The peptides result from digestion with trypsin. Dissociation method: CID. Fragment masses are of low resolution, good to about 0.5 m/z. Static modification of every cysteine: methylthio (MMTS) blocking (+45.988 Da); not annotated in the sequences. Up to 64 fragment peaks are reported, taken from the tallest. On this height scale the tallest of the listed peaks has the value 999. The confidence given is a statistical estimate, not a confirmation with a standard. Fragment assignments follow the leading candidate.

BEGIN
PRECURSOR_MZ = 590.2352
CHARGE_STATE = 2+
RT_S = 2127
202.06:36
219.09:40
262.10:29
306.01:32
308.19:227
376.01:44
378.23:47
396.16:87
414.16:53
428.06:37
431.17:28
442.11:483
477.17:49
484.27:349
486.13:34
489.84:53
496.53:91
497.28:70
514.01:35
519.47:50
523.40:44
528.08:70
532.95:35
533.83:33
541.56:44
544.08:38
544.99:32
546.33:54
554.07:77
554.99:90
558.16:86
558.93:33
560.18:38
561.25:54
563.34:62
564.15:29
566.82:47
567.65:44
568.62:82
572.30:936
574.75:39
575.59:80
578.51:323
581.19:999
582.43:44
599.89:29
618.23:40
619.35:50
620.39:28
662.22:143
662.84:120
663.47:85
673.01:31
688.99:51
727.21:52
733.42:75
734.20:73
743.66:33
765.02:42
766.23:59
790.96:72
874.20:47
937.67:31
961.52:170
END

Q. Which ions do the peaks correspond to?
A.
m/z 581.19: p-H2O^2
m/z 578.51: y5
m/z 961.52: y8
m/z 554.99: y9^2
m/z 561.25: y5-NH3
m/z 727.21: y6
m/z 477.17: y4
m/z 219.09: b2
m/z 306.01: b3
m/z 262.10: y2

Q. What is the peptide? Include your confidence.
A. AM(ox)SFCTSQSR
Certainty: 0.99

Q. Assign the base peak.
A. That's p-H2O^2 at m/z 581.19, in other words the whole peptide after loss of water.

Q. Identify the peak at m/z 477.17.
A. At m/z 477.17 the ion is y4, which denotes the last 4 residues (SQSR), charge 1+.